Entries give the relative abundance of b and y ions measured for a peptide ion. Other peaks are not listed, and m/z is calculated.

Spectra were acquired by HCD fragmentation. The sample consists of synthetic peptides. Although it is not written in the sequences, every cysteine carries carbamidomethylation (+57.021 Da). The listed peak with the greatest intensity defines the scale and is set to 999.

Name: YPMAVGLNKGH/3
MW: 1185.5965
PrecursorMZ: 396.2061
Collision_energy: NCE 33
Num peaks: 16
156.08 999 y1
213.10 270 y2
228.12 30 y4^2
261.12 50 b2
313.17 50 y6^2
341.19 180 y3
362.71 120 y7^2
398.23 50 y8^2
455.24 240 y4
463.20 30 b4
463.75 60 y9^2
568.32 70 y5
625.34 350 y6
724.41 170 y7
795.45 170 y8
926.49 80 y9

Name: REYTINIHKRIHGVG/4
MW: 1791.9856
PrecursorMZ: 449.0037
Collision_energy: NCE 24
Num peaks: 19
175.11 20 y2
275.63 30 b4^2
286.15 60 b2
339.54 10 y9^3
369.19 10 y4
377.56 60 y10^3
415.25 40 y11^3
452.27 180 y8^2
508.81 160 y9^2
521.30 90 b12^3
540.30 450 b13^3
550.26 599 b4
565.83 999 y10^2
573.33 110 b14^3
622.37 210 y11^2
663.35 60 b5
672.90 40 y12^2
766.47 20 y7
777.39 20 b6

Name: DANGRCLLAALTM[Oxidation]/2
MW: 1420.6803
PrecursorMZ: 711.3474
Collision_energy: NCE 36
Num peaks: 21
166.05 839 y1
187.07 30 b2
267.10 999 y2
301.11 30 b3
380.18 170 y3
394.18 40 b7^2
450.72 80 b8^2
451.22 70 y4
486.24 140 b9^2
514.24 40 b5
521.76 50 b10^2
522.26 40 y5
628.82 30 b12^2
674.27 20 b6
787.35 80 b7
900.44 150 b8
971.47 210 b9
1042.51 370 b10
1121.58 10 y10
1155.59 190 b11
1256.64 40 b12

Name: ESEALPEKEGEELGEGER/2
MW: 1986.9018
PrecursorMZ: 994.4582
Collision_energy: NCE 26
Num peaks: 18
175.12 30 y1
346.12 80 b3
361.18 170 y3
417.16 440 b4
530.25 280 b5
547.25 60 y5
660.33 80 y6
729.84 849 y13^2
786.38 320 y14^2
821.90 230 y15^2
886.42 70 y16^2
929.94 270 y17^2
975.44 290 y9
1013.48 140 b9
1104.48 220 y10
1199.54 50 b11
1232.58 60 y11
1458.67 999 y13

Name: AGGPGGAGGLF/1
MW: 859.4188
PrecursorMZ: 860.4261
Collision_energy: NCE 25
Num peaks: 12
283.14 20 b4
340.16 40 b5
397.18 120 b6
464.25 60 y5
468.22 460 b7
521.27 90 y6
525.24 110 b8
582.26 160 b9
675.35 420 y8
695.35 999 b10
732.37 460 y9
789.39 50 y10

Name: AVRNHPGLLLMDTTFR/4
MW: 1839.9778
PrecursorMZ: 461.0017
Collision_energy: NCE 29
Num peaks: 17
175.12 90 y1
289.66 10 b5^2
322.19 160 y2
366.70 260 b7^2
423.24 989 y3
479.78 999 b9^2
524.28 280 y4
536.32 380 b10^2
578.32 340 b5
601.84 30 b11^2
639.31 380 y5
659.36 100 b12^2
675.37 50 b6
770.35 60 y6
845.47 50 b8
885.48 10 y15^2
958.56 40 b9

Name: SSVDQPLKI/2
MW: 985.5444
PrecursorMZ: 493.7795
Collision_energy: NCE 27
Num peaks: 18
132.10 140 y1
175.07 500 b2
260.20 509 y2
274.14 70 b3
373.28 40 y3
389.17 120 b4
406.75 100 y7^2
428.23 10 b8^2
450.26 50 y8^2
470.33 739 y4
517.23 130 b5
598.39 180 y5
614.28 50 b6
713.42 999 y6
727.36 140 b7
812.49 749 y7
855.46 40 b8
899.52 140 y8

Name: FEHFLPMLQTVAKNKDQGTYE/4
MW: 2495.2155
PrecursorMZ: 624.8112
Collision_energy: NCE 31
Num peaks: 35
148.06 999 y1
277.12 30 b2
311.12 410 y2
337.67 40 b5^2
386.19 509 b6^2
412.17 40 y3
414.18 330 b3
451.72 210 b7^2
469.19 30 y4
508.26 140 b8^2
541.76 50 y9^2
561.25 380 b4
572.29 50 b9^2
577.28 180 y10^2
597.25 50 y5
608.30 120 y16^3
622.81 70 b10^2
626.81 180 y11^2
674.33 949 b5
677.34 619 y12^2
729.37 40 b19^3
740.71 40 y19^3
741.37 420 y13^2
771.38 180 b6
797.91 350 y14^2
863.43 110 y15^2
902.42 699 b7
911.95 90 y16^2
954.42 80 y8
968.50 40 y17^2
1015.51 190 b8
1082.51 50 y9
1143.57 40 b9
1153.55 110 y10
1252.62 40 y11

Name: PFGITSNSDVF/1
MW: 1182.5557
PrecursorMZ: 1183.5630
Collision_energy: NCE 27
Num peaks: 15
245.13 120 b2
302.15 370 b3
415.23 370 b4
516.28 320 b5
581.26 30 y5
603.31 160 b6
668.29 50 y6
717.36 240 b7
769.34 190 y7
804.39 140 b8
882.42 20 y8
919.42 999 b9
939.44 70 y9
1018.48 559 b10
1086.51 40 y10

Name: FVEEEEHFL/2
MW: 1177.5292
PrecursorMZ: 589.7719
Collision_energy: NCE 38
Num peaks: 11
132.10 70 y1
247.14 559 b2
279.17 270 y2
376.19 40 b3
416.23 999 y3
545.27 200 y4
674.31 160 y5
803.36 210 y6
900.37 80 b7
932.40 320 y7
1031.47 80 y8